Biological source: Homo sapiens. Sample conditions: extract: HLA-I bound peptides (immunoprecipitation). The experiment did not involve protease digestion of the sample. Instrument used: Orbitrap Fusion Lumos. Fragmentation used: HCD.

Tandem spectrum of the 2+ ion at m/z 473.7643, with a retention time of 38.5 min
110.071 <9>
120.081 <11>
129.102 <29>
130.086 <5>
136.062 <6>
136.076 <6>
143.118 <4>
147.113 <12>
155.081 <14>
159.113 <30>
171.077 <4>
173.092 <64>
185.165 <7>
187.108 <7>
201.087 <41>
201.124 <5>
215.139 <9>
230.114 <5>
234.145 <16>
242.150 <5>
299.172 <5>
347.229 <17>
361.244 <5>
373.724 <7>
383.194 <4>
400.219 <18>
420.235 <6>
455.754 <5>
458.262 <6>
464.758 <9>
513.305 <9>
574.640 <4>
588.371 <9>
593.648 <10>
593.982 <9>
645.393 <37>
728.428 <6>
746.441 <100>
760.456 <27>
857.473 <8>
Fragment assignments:
* 147.113 = y1
* 234.145 = y2
* 347.229 = y3
* 588.371 = y5
* 645.393 = y6
* 746.441 = y7
* 373.724 = y7^2
* 201.087 = b2
* 129.102 = y1-H2O
* 130.086 = y1-NH3
* 458.262 = y4-NH3
* 728.428 = y7-H2O
* 857.473 = y8-H2O
* 173.092 = a2
* 464.758 = precursor-H2O^2
* 201.124 = int LS
* 242.150 = int LQ
* 299.172 = int GLQ
* 400.219 = int TGLQ
Proposed sequence: AETGLQLSK (prob. 99%)
Modified residues: none
Chemical formula: C40H71N11O15
Error: +1.0 ppm
Cleavages seen: 6 of 8
From protein: Acyl-CoA dehydrogenase family member 11 (ACAD11, Q709F0)
Position in protein: 348-356
Species: Homo sapiens
Measured neutral mass: 945.514 Da
Stretches of unproven order: A1-E2, L5-Q6